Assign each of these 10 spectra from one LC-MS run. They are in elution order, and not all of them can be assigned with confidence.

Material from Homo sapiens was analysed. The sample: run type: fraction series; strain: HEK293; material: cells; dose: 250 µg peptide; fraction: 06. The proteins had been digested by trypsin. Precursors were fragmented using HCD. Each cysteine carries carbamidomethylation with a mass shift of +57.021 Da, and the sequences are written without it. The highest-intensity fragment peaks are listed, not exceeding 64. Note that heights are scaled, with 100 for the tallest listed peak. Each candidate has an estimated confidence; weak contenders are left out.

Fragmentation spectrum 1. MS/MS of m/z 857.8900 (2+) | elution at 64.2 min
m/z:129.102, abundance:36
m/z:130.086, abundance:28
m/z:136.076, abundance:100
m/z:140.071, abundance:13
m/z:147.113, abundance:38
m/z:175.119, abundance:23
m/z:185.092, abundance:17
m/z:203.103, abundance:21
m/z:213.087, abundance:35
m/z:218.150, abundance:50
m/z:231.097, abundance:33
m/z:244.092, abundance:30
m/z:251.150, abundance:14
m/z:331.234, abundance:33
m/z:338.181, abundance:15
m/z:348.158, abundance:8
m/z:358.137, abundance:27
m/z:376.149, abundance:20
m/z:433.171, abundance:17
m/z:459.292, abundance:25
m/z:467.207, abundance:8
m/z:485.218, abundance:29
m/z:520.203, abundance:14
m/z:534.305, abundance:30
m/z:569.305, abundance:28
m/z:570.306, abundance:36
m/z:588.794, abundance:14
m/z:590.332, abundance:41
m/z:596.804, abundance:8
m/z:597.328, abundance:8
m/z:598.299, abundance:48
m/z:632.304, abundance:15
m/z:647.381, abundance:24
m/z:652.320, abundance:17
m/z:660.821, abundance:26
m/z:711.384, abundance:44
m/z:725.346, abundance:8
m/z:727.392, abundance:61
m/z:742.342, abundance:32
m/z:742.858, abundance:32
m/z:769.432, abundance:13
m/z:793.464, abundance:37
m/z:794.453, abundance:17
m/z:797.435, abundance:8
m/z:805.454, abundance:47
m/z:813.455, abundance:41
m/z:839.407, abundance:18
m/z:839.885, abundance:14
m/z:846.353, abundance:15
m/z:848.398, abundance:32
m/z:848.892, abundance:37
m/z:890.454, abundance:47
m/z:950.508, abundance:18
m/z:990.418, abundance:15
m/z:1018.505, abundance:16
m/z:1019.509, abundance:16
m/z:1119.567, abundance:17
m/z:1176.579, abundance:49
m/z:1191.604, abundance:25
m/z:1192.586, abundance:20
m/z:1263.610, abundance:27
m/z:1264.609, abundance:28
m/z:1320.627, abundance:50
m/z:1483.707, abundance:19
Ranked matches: {"ETYGSGTQYHMQLAK with an M+1 precursor": "90%"}
Formula: C74H112N20O25S
Calculated monoisotopic mass: 1712.7828 Da
Cleavages seen: 13 of 14
Precursor neutral mass: 1713.765 Da (M+1 peak)
Marked peaks: 147.11 (y1+), 218.15 (y2+), 331.23 (y3+), 459.29 (y4+), 590.33 (y5+), 727.39 (y6+), 890.45 (y7+), 1018.51 (y8+), 1119.57 (y9+), 1176.58 (y10+), 588.79 (y10++), 1263.61 (y11+), 632.30 (y11++), 1320.63 (y12+), 660.82 (y12++), 1483.71 (y13+), 231.10 (b2+), 129.10 (y1-H2O+), 130.09 (y1-NH3+), 213.09 (b2-H2O+), 376.15 (b3-H2O+), 433.17 (b4-H2O+), 520.20 (b5-H2O+), 203.10 (a2+), 848.40 (p-H2O++), 848.89 (p-NH3++), 136.08 (imm(Y)), 1019.51 (y8+ isotope), 1264.61 (y11+ isotope)

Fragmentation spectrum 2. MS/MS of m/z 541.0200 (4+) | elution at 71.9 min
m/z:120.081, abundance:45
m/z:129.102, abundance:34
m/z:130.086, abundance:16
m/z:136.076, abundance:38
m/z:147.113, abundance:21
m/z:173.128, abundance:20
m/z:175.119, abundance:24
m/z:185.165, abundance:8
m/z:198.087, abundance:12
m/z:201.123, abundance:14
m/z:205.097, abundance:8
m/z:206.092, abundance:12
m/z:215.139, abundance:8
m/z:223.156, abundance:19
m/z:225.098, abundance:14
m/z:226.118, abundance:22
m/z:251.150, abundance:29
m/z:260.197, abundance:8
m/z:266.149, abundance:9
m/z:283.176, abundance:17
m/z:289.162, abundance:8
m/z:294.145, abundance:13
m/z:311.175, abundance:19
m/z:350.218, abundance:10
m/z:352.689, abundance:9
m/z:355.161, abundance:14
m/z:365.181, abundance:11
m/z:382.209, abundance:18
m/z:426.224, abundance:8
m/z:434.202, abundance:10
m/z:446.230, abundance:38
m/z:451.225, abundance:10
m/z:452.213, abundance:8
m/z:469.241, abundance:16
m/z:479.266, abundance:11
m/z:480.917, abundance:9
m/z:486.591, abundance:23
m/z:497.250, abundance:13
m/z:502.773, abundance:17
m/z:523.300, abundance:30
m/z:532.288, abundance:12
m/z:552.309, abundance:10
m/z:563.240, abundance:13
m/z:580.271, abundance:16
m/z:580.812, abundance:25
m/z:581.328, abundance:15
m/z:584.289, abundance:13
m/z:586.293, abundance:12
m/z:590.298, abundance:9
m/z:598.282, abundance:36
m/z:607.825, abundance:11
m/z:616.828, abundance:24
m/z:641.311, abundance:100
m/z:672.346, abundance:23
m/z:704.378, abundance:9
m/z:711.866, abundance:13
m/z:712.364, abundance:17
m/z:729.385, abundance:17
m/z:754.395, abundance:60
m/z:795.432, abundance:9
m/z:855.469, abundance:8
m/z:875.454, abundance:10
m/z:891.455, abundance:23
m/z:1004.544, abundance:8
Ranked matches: {"[Acetyl]-M[Oxidation]NLASEPQEVLHIGSAHNR": "90%"}
Formula: C90H145N29O31S
Calculated monoisotopic mass: 2160.0382 Da
Cleavages seen: 11 of 18
Precursor neutral mass: 2160.051 Da
Marked peaks: 175.12 (y1+), 289.16 (y2+), 426.22 (y3+), 584.29 (y5+), 641.31 (y6+), 754.40 (y7+), 891.46 (y8+), 446.23 (y8++), 1004.54 (y9+), 502.77 (y9++), 552.31 (y10++), 616.83 (y11++), 729.39 (y13++), 486.59 (y13+++), 607.83 (y11-H2O++), 672.35 (y12-NH3++), 350.22 (internal VLH), 355.16 (internal EPQ), 704.38 (internal PQEVLH)

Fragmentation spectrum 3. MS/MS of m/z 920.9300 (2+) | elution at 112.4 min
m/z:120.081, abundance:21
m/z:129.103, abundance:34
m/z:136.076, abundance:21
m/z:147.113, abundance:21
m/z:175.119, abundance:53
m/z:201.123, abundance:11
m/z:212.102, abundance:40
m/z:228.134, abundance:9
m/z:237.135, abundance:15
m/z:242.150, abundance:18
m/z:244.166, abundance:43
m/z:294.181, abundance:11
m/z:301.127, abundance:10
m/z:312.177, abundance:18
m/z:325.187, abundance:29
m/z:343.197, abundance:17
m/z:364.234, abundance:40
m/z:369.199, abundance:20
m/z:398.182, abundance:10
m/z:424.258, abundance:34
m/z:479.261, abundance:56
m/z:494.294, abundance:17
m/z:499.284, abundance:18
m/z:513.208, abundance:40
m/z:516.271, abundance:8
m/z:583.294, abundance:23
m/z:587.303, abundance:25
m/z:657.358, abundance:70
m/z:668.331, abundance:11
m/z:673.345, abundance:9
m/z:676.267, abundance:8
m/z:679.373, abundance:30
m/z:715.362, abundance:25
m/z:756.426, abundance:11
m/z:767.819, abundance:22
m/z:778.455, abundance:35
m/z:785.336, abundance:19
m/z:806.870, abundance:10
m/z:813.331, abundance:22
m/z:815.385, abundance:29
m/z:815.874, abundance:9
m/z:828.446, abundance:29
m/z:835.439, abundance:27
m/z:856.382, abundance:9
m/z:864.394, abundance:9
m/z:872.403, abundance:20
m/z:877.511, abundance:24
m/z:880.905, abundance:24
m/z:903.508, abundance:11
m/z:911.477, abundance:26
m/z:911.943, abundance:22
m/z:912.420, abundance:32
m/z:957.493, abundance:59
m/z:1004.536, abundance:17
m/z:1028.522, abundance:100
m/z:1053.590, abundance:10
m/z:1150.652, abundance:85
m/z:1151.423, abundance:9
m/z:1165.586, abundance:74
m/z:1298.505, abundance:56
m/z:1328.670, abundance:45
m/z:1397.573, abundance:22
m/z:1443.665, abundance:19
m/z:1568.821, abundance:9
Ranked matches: {"PNWDYHAEIQAFGHR": "99%"}
Formula: C84H113N25O23
Calculated monoisotopic mass: 1839.8441 Da
Cleavages seen: 14 of 14
Precursor neutral mass: 1839.845 Da
Marked peaks: 175.12 (y1+), 312.18 (y2+), 369.20 (y3+), 516.27 (y4+), 587.30 (y5+), 715.36 (y6+), 828.45 (y7+), 957.49 (y8+), 1028.52 (y9+), 1165.59 (y10+), 583.29 (y10++), 1443.67 (y12+), 815.39 (y13++), 872.40 (y14++), 212.10 (b2+), 398.18 (b3+), 513.21 (b4+), 676.27 (b5+), 813.33 (b6+), 806.87 (y13-NH3++), 785.34 (a6+), 912.42 (p-NH3++), 242.15 (internal IQ), 301.13 (internal NW), 120.08 (imm(F)), 136.08 (imm(Y))

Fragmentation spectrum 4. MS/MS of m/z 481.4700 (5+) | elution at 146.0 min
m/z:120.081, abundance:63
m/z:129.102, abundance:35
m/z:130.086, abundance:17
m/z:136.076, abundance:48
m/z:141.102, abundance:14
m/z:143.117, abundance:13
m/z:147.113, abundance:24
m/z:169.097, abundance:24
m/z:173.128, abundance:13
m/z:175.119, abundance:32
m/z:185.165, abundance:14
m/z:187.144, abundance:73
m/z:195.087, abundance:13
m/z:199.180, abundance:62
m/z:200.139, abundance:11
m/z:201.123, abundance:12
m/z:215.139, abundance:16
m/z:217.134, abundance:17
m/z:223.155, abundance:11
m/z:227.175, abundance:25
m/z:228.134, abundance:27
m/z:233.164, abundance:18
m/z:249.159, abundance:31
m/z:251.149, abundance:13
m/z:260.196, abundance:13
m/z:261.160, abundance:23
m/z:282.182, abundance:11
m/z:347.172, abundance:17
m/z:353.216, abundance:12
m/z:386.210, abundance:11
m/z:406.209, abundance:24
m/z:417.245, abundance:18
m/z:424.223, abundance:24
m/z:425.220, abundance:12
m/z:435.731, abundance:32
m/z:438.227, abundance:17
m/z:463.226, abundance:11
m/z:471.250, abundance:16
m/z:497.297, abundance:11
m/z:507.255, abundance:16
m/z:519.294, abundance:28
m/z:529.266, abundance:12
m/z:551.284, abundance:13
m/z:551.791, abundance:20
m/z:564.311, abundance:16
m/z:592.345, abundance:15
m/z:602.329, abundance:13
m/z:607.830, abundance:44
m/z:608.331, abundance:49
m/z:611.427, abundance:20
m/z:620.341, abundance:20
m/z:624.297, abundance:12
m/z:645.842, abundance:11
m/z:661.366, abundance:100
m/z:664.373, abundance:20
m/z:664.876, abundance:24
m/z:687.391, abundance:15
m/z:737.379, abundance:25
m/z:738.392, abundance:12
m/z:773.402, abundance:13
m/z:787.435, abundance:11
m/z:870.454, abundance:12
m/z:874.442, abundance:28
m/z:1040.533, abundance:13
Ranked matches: {"[Acetyl]-TLSYLLPAIVHINHQPFLER": "99%"}
Formula: C113H175N29O29
Calculated monoisotopic mass: 2402.3111 Da
Cleavages seen: 10 of 19
Precursor neutral mass: 2402.314 Da
Marked peaks: 175.12 (y1+), 417.25 (y3+), 564.31 (y4+), 661.37 (y5+), 1040.53 (y8+), 645.84 (y10++), 787.44 (y13++), 687.39 (y17+++), 507.26 (b4+), 620.34 (b5+), 386.21 (y6-H2O++), 602.33 (b5-H2O+), 282.18 (internal LPA), 120.08 (imm(F)), 136.08 (imm(Y))

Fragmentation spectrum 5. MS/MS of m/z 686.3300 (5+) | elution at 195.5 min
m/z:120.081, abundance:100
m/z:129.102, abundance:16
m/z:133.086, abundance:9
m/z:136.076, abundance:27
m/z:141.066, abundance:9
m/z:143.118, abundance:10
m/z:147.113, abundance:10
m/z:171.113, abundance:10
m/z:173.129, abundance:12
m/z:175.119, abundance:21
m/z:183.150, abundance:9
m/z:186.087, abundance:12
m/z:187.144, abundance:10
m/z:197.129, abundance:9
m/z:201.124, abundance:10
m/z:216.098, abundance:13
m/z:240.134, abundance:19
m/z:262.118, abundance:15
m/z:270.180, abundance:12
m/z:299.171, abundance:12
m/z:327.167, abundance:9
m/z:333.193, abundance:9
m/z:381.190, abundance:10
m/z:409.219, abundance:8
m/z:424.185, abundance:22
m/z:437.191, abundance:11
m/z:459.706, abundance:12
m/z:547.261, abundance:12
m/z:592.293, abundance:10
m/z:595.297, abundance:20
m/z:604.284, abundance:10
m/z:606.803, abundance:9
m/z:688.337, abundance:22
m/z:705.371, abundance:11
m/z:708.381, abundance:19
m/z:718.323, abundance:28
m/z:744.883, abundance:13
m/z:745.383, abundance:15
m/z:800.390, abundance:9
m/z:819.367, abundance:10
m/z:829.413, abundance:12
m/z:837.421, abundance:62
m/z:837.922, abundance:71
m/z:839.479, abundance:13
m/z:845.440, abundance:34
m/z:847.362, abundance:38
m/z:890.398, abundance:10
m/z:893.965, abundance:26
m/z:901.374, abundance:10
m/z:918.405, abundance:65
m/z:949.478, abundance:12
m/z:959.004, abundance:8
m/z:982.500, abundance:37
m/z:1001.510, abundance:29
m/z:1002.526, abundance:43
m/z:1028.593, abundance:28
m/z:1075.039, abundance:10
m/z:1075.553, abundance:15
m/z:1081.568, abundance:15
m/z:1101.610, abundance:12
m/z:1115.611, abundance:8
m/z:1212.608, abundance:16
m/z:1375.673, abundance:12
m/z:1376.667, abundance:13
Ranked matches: {"FRQDGNEAVGGFFSQIGQLYMVHHLWAYR with an M+1 precursor": "85%", "FRQDGNEAVGGFFSQ[Deamidated]IGQLYMVHHLWAYR": "5%"}
Formula: C158H224N44O41S
Calculated monoisotopic mass: 3425.6516 Da
Cleavages seen: 19 of 28
Precursor neutral mass: 3426.614 Da (M+1 peak)
Marked peaks (top candidate): 175.12 (y1+), 409.22 (y3+), 595.30 (y4+), 708.38 (y5+), 845.44 (y6+), 982.50 (y7+), 1081.57 (y8+), 1212.61 (y9+), 606.80 (y9++), 1375.67 (y10+), 688.34 (y10++), 744.88 (y11++), 837.42 (y13++), 893.97 (y14++), 1001.51 (y16++), 1075.04 (y17++), 547.26 (b4+), 604.28 (b5+), 718.32 (b6+), 847.36 (b7+), 424.19 (b7++), 918.41 (b8+), 459.71 (b8++), 800.39 (y12-NH3++), 949.48 (y15-NH3++), 901.37 (b8-NH3+), 143.12 (internal AV-CO), 171.11 (internal AV), 186.09 (internal GQ), 216.10 (internal SQ), 262.12 (internal GGF), 299.17 (internal QIG), 120.08 (imm(F)), 136.08 (imm(Y)), 745.38 (y11++ isotope), 837.92 (y13++ isotope), 1376.67 (y10+ isotope)

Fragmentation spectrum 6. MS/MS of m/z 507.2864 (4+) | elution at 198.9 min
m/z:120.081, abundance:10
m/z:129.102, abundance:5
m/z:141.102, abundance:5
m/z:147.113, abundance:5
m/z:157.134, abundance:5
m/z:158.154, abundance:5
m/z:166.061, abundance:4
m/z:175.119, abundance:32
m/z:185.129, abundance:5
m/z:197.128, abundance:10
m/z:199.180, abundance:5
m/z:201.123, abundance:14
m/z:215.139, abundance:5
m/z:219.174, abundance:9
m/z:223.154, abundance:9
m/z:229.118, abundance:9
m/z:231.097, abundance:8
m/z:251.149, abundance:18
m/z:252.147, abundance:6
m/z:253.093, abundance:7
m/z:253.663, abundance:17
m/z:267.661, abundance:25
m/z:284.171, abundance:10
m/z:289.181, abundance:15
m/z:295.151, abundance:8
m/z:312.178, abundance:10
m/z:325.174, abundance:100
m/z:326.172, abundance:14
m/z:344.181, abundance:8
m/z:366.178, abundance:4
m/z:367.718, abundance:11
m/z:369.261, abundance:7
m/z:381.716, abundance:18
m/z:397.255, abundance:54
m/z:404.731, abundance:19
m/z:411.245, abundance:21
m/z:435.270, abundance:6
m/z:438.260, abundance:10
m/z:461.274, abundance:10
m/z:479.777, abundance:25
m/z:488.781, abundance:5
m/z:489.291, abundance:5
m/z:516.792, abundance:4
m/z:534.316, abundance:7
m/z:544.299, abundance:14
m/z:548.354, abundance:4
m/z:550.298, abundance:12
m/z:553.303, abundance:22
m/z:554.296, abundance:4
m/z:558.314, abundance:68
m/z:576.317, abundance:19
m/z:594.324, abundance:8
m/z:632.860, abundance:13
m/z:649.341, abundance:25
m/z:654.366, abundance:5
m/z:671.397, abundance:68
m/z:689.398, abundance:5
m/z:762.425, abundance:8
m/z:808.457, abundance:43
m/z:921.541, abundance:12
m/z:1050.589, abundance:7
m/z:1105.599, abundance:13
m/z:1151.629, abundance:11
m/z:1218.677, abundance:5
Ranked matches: {"[Acetyl]-GLALHDILTEIHLFVHR": "99%"}
Formula: C94H148N26O24
Calculated monoisotopic mass: 2025.1160 Da
Cleavages seen: 11 of 16
Precursor neutral mass: 2025.116 Da
Marked peaks: 175.12 (y1+), 312.18 (y2+), 411.25 (y3+), 558.31 (y4+), 671.40 (y5+), 808.46 (y6+), 404.73 (y6++), 921.54 (y7+), 461.27 (y7++), 1050.59 (y8+), 1151.63 (y9+), 576.32 (y9++), 632.86 (y10++), 689.40 (y11++), 649.34 (b6+), 325.17 (b6++), 762.43 (b7+), 381.72 (b7++), 438.26 (b8++), 488.78 (b9++), 1105.60 (b10+), 553.30 (b10++), 1218.68 (b11+), 295.15 (y2-NH3+), 654.37 (y5-NH3+), 516.79 (y8-H2O++), 479.78 (b9-H2O++), 544.30 (b10-H2O++), 185.13 (a2+), 197.13 (internal LT-H2O), 201.12 (internal DI-CO), 215.14 (internal LT), 223.15 (internal LH-CO), 229.12 (internal DI), 231.10 (internal TE), 251.15 (internal LH), 253.09 (internal HD), 326.17 (internal LTE-H2O), 344.18 (internal LTE), 366.18 (internal LHD), 435.27 (internal LALH), 120.08 (imm(F))

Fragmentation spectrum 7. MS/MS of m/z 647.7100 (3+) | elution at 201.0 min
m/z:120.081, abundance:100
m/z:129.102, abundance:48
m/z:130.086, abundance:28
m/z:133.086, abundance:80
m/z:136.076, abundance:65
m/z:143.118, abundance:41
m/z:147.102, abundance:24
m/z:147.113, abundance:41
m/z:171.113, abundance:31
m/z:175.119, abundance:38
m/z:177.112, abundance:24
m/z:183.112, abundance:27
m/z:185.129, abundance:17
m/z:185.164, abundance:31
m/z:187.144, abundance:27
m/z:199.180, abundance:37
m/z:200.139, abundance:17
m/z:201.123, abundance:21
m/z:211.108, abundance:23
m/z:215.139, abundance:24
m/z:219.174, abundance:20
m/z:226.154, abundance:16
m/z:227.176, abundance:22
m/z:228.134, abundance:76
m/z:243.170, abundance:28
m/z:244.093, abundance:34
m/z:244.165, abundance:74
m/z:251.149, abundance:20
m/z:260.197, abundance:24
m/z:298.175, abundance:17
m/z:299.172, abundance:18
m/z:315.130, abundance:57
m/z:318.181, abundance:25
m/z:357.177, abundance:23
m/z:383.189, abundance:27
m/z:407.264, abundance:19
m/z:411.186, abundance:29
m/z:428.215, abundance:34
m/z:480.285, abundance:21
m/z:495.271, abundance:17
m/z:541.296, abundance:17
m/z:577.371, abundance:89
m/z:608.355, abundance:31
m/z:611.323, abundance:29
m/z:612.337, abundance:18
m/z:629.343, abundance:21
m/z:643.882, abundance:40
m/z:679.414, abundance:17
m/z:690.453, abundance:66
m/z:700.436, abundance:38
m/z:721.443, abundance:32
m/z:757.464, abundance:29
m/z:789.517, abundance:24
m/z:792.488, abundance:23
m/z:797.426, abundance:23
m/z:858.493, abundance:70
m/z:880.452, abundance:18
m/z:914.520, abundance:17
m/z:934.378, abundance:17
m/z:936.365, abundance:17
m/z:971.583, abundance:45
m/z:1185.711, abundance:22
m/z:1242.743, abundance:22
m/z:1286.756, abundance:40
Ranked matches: {"INEALITTILHLLNHPK with an M+1 precursor": "90%"}
Formula: C89H150N24O24
Calculated monoisotopic mass: 1939.1255 Da
Cleavages seen: 13 of 16
Precursor neutral mass: 1940.108 Da (M+1 peak)
Marked peaks: 147.11 (y1+), 244.17 (y2+), 495.27 (y4+), 608.36 (y5+), 721.44 (y6+), 858.49 (y7+), 971.58 (y8+), 1185.71 (y10+), 1286.76 (y11+), 643.88 (y11++), 700.44 (y12++), 792.49 (y14++), 228.13 (b2+), 357.18 (b3+), 428.22 (b4+), 541.30 (b5+), 129.10 (y1-H2O+), 130.09 (y1-NH3+), 226.15 (y2-H2O+), 211.11 (b2-NH3+), 411.19 (b4-NH3+), 200.14 (a2+), 315.13 (internal NEA)

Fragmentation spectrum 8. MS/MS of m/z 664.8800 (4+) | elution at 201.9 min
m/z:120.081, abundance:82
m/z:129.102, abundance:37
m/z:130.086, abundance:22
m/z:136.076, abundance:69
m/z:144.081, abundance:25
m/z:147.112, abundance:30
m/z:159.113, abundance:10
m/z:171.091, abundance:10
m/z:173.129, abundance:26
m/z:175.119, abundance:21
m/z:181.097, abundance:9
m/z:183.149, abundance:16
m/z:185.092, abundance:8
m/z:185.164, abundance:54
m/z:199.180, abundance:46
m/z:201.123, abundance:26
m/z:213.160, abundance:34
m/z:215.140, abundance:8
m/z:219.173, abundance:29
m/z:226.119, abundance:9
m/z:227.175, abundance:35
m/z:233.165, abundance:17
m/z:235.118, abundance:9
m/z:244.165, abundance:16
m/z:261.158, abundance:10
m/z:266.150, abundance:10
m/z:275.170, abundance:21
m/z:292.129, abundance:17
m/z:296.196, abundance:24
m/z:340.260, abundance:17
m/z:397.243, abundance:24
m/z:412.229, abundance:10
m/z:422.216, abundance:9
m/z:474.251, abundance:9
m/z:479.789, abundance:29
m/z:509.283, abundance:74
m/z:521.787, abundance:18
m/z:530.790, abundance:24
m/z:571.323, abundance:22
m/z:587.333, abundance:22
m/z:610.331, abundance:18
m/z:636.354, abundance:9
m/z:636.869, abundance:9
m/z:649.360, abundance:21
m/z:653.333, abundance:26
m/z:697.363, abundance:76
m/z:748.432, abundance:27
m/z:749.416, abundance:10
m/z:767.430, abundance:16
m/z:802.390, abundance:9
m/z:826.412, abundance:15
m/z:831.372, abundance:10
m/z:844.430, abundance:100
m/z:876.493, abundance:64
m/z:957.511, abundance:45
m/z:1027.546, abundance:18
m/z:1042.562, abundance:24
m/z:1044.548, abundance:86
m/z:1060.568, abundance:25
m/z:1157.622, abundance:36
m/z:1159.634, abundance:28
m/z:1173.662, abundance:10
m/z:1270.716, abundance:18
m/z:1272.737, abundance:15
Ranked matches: {"VLIEHGVQPSVIILLSLFSTPHGAK with an M+1 precursor": "90%"}
Formula: C124H203N31O33
Calculated monoisotopic mass: 2654.5160 Da
Cleavages seen: 18 of 24
Precursor neutral mass: 2655.491 Da (M+1 peak)
Marked peaks: 147.11 (y1+), 275.17 (y3+), 412.23 (y4+), 509.28 (y5+), 610.33 (y6+), 697.36 (y7+), 844.43 (y8+), 957.51 (y9+), 1044.55 (y10+), 1157.62 (y11+), 1270.72 (y12+), 213.16 (b2+), 649.36 (b6+), 748.43 (b7+), 876.49 (b8+), 1060.57 (b10+), 530.79 (b10++), 1159.63 (b11+), 1272.74 (b12+), 636.87 (b12++), 129.10 (y1-H2O+), 130.09 (y1-NH3+), 201.12 (y2-NH3+), 826.41 (y8-H2O+), 1042.56 (b10-H2O+), 521.79 (b10-H2O++), 571.32 (b11-H2O++), 185.16 (a2+), 185.09 (internal PS), 199.18 (internal LI-CO), 226.12 (internal QP), 227.18 (internal LI), 233.17 (internal LF-CO), 235.12 (internal PH), 261.16 (internal LF), 340.26 (internal IIL), 397.24 (internal PSVI), 422.22 (internal HGVQ), 120.08 (imm(F))

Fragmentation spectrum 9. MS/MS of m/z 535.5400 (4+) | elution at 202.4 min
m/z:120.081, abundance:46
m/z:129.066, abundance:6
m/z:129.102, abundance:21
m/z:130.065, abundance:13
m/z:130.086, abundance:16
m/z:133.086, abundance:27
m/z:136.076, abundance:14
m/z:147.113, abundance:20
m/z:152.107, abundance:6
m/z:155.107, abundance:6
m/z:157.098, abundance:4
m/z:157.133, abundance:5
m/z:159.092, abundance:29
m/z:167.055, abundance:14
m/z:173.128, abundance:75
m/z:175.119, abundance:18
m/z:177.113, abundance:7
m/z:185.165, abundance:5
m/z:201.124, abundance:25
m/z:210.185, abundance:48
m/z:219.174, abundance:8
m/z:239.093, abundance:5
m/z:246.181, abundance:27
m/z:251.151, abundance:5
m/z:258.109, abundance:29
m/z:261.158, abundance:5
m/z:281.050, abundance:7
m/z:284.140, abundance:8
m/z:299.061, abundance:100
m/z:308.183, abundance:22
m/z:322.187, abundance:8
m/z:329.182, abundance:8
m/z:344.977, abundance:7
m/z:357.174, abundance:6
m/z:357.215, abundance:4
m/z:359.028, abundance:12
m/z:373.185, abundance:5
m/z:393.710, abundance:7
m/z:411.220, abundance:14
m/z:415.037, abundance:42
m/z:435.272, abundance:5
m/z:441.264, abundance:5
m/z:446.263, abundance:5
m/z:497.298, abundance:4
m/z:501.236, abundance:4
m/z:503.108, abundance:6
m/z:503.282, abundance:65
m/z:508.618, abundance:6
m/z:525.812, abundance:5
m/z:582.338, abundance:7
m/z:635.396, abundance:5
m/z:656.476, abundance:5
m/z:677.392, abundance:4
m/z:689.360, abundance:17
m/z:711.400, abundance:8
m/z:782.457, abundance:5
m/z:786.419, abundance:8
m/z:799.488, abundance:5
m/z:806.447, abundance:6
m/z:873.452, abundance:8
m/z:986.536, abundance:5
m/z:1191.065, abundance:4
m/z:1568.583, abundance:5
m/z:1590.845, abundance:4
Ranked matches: {"SLQ[Deamidated]ELFLAHILSPWGAEVK": "50%", "SLQELFLAHILSPWGAEVK with an M+1 precursor": "50%"}
The 1 Da shift has two readings: isotope or deamidation.
Precursor neutral mass: 2138.131 Da
Marked peaks (top candidate): 147.11 (y1+), 246.18 (y2+), 446.26 (y4+), 503.28 (y5+), 689.36 (y6+), 786.42 (y7+), 393.71 (y7++), 873.45 (y8+), 986.54 (y9+), 201.12 (b2+), 129.10 (y1-H2O+), 130.09 (y1-NH3+), 357.22 (y3-H2O+), 173.13 (a2+), 258.11 (internal GAE), 322.19 (internal LAH), 435.27 (internal LAHI), 120.08 (imm(F)), 159.09 (imm(W))

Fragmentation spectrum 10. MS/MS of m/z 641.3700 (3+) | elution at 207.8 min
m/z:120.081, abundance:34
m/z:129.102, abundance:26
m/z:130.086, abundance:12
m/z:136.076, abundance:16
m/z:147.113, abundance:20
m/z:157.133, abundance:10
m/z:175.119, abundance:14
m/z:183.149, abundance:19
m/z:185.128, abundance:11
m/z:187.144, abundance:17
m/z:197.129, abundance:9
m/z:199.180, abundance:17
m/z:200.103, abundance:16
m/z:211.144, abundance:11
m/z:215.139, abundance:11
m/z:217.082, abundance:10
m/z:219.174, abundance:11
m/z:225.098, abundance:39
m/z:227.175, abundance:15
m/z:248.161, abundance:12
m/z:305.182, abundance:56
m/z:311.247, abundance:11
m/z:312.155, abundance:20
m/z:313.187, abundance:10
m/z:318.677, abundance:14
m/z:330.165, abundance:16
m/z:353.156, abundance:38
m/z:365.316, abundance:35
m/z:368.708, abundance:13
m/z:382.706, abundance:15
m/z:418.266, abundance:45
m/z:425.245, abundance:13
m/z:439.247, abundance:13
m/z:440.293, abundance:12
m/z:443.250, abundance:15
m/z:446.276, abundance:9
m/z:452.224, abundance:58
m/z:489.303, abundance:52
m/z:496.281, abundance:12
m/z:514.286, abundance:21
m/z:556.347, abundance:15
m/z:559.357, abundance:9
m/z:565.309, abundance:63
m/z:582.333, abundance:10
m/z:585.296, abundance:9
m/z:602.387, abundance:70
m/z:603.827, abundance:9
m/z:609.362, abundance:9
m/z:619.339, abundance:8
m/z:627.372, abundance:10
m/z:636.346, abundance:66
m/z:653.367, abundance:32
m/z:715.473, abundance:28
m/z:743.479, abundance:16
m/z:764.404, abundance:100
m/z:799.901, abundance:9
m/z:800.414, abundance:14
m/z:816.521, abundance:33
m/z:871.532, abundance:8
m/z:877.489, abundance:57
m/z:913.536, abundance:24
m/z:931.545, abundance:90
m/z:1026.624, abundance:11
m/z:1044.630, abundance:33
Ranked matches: {"SHQVLAQLLDTLLAIGTK with an M+1 precursor": "90%"}
Formula: C86H149N23O26
Calculated monoisotopic mass: 1920.1044 Da
Cleavages seen: 16 of 17
Precursor neutral mass: 1921.088 Da (M+1 peak)
Marked peaks: 147.11 (y1+), 248.16 (y2+), 305.18 (y3+), 418.27 (y4+), 489.30 (y5+), 602.39 (y6+), 715.47 (y7+), 816.52 (y8+), 931.55 (y9+), 1044.63 (y10+), 225.10 (b2+), 353.16 (b3+), 452.22 (b4+), 565.31 (b5+), 636.35 (b6+), 318.68 (b6++), 764.40 (b7+), 382.71 (b7++), 877.49 (b8+), 439.25 (b8++), 603.83 (b11++), 129.10 (y1-H2O+), 130.09 (y1-NH3+), 913.54 (y9-H2O+), 1026.62 (y10-H2O+), 157.13 (internal LA-CO), 185.13 (internal LA), 187.14 (internal TL-CO), 197.13 (internal TL-H2O), 199.18 (internal LL-CO), 200.10 (internal AQ), 215.14 (internal TL), 217.08 (internal DT), 227.18 (internal LL), 312.16 (internal LDT-H2O), 313.19 (internal LAQ), 330.17 (internal LDT), 443.25 (internal LLDT)